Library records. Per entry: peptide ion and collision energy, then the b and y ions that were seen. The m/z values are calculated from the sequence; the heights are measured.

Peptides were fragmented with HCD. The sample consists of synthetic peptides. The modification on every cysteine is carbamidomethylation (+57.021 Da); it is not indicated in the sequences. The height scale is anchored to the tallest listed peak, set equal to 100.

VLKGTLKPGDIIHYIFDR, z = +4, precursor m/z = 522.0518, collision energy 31
1122.688: 7 (b11) | 850.421: 28 (y6) | 768.451: 10 (b14++) | 740.503: 10 (b7) | 737.396: 10 (y12++) | 713.362: 55 (y5) | 686.919: 40 (b13++) | 673.349: 99 (y11++) |
624.822: 17 (y10++) | 618.390: 19 (b12++) | 612.408: 23 (b6) | 596.311: 9 (y9++) | 561.848: 11 (b11++) | 550.298: 45 (y4) | 538.798: 10 (y8++) | 512.636: 8 (b14+++) |
505.306: 9 (b10++) | 499.324: 19 (b5) | 491.933: 11 (y12+++) | 449.235: 100 (y11+++) | 437.214: 46 (y3) | 425.714: 30 (y6++) | 175.119: 20 (y1)

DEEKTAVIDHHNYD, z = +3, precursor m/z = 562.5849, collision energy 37
1184.533: 10 (y10) | 1138.537: 29 (b10) | 1083.485: 9 (y9) | 1001.479: 18 (b9) | 913.380: 30 (y7) | 886.452: 9 (b8) | 800.296: 43 (y6) | 773.368: 58 (b7) |
695.323: 25 (b12++) | 685.269: 41 (y5) | 674.299: 96 (b6) | 656.818: 7 (y11++) | 638.302: 33 (b11++) | 603.262: 40 (b5) | 592.770: 7 (y10++) | 569.772: 10 (b10++) |
548.210: 67 (y4) | 502.214: 25 (b4) | 457.194: 10 (y7++) | 411.151: 6 (y3) | 400.652: 6 (y6++) | 387.187: 12 (b7++) | 374.119: 32 (b3) | 343.138: 4 (y5++) |
302.135: 20 (b5++) | 297.108: 46 (y2) | 245.077: 100 (b2) | 134.045: 43 (y1)

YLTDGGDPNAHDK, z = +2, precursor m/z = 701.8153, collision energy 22
1256.518: 2 (b12) | 1239.560: 2 (y12) | 1141.491: 6 (b11) | 1126.476: 63 (y11) | 1025.428: 29 (y10) | 1004.432: 5 (b10) | 910.401: 35 (y9) | 853.380: 11 (y8) |
796.358: 7 (y7) | 722.299: 40 (b7) | 681.331: 63 (y6) | 620.284: 17 (y12++) | 607.272: 1 (b6) | 563.742: 100 (y11++) | 550.251: 3 (b5) | 513.218: 5 (y10++) |
493.229: 20 (b4) | 399.199: 10 (y3) | 378.202: 16 (b3) | 277.155: 48 (b2) | 262.140: 8 (y2) | 147.113: 5 (y1)

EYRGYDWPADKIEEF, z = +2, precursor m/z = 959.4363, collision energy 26
1494.701: 5 (b12) | 1469.658: 2 (y12) | 1381.617: 13 (b11) | 1253.522: 34 (b10) | 1249.573: 2 (y10) | 1138.495: 22 (b9) | 1134.547: 47 (y9) | 970.405: 92 (b7) |
948.467: 37 (y8) | 894.915: 22 (y14++) | 876.897: 66 (b14++) | 813.383: 3 (y13++) | 812.376: 62 (b13++) | 784.326: 100 (b6) | 780.377: 9 (y6) | 747.854: 71 (b12++) |
691.312: 11 (b11++) | 669.299: 6 (b5) | 665.350: 18 (y5) | 627.265: 1 (b10++) | 537.255: 5 (y4) | 534.233: 2 (b8++) | 485.706: 2 (b7++) | 449.214: 8 (b3) |
424.171: 3 (y3) | 295.129: 4 (y2) | 166.086: 6 (y1)

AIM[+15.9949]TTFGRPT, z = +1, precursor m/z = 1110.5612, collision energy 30
894.450: 100 (b8) | 779.405: 53 (y7) | 678.357: 83 (y6) | 577.309: 60 (y5) | 430.241: 17 (y4) | 332.164: 37 (b3) | 217.118: 25 (y2)

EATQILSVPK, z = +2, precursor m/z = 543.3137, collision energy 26
956.578: 2 (y9) | 885.540: 27 (y8) | 842.462: 1 (b8) | 784.493: 24 (y7) | 656.434: 59 (y6) | 543.350: 81 (y5) | 478.792: 2 (y9++) | 443.274: 28 (y8++) |
430.266: 41 (y4) | 430.193: 4 (b4) | 392.750: 6 (y7++) | 343.234: 14 (y3) | 302.135: 4 (b3) | 244.166: 100 (y2) | 201.087: 12 (b2) | 147.113: 5 (y1)

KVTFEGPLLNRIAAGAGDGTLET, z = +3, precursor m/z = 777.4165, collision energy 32
1368.800: 2 (b12) | 1255.716: 2 (b11) | 1106.092: 6 (b22++) | 1041.571: 28 (b21++) | 985.029: 100 (b20++) | 934.505: 48 (b19++) | 905.994: 45 (b18++) | 872.488: 11 (b8) |
848.481: 28 (b17++) | 819.970: 48 (b16++) | 784.451: 36 (b15++) | 759.404: 2 (b7) | 755.941: 41 (b14++) | 720.422: 41 (b13++) | 692.310: 3 (y7) | 684.904: 21 (b12++) |
662.351: 20 (b6) | 628.362: 19 (b11++) | 605.329: 26 (b5) | 476.287: 10 (b4) | 436.747: 1 (b8++) | 380.205: 5 (b7++) | 362.192: 10 (y3) | 329.218: 16 (b3) |
249.108: 36 (y2) | 228.171: 23 (b2) | 120.066: 77 (y1)

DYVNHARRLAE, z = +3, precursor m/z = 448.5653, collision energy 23
614.831: 5 (y10++) | 598.818: 1 (b10++) | 533.299: 100 (y9++) | 483.765: 26 (y8++) | 426.744: 2 (y7++) | 378.166: 1 (b3) | 358.214: 1 (y6++) | 322.696: 1 (y5++) |
279.098: 11 (b2) | 148.060: 1 (y1)

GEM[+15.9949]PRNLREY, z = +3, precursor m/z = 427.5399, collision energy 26
694.352: 2 (y5) | 612.296: 4 (y9++) | 580.309: 2 (y4) | 550.269: 1 (b9++) | 547.774: 100 (y8++) | 485.748: 1 (b8++) | 474.257: 74 (y7++) | 467.225: 2 (y3) |
425.730: 2 (y6++) | 334.107: 3 (b3) | 311.124: 1 (y2) | 294.134: 1 (b5++) | 187.071: 12 (b2) | 182.081: 2 (y1)

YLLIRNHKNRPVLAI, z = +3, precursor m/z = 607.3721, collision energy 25
845.007: 65 (b14++) | 829.023: 16 (y14++) | 809.489: 34 (b13++) | 782.488: 19 (y7) | 772.481: 100 (y13++) | 752.947: 8 (b12++) | 715.939: 25 (y12++) | 668.445: 2 (y6) |
659.397: 9 (y11++) | 654.886: 5 (b10++) | 576.835: 3 (b9++) | 524.325: 5 (y9++) | 519.814: 33 (b8++) | 512.344: 2 (y5) | 455.795: 9 (y8++) | 390.239: 5 (b3) |
316.223: 2 (y3) | 277.155: 27 (b2) | 203.139: 21 (y2) | 132.102: 28 (y1)

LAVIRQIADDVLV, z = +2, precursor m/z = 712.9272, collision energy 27
1307.768: 4 (b12) | 1240.726: 1 (y11) | 1194.684: 73 (b11) | 1141.658: 1 (y10) | 1095.616: 53 (b10) | 1028.573: 2 (y9) | 980.589: 6 (b9) | 865.562: 8 (b8) |
794.525: 13 (b7) | 681.441: 3 (b6) | 654.388: 3 (b12++) | 631.330: 1 (y6) | 597.846: 22 (b11++) | 560.293: 1 (y5) | 553.382: 3 (b5) | 548.311: 100 (b10++) |
490.798: 4 (b9++) | 433.285: 5 (b8++) | 397.766: 1 (b7++) | 397.281: 2 (b4) | 341.224: 1 (b6++) | 330.239: 1 (y3) | 284.197: 5 (b3) | 231.170: 48 (y2) |
185.128: 9 (b2) | 118.086: 3 (y1)

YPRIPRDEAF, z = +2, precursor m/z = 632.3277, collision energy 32
847.431: 40 (y7) | 734.347: 62 (y6) | 550.796: 30 (y9++) | 549.788: 27 (b9++) | 530.309: 18 (b4) | 514.270: 76 (b8++) | 502.270: 22 (y8++) | 449.748: 100 (b7++) |
424.219: 13 (y7++) | 417.224: 29 (b3) | 392.235: 19 (b6++) | 237.123: 16 (y2) | 166.086: 43 (y1)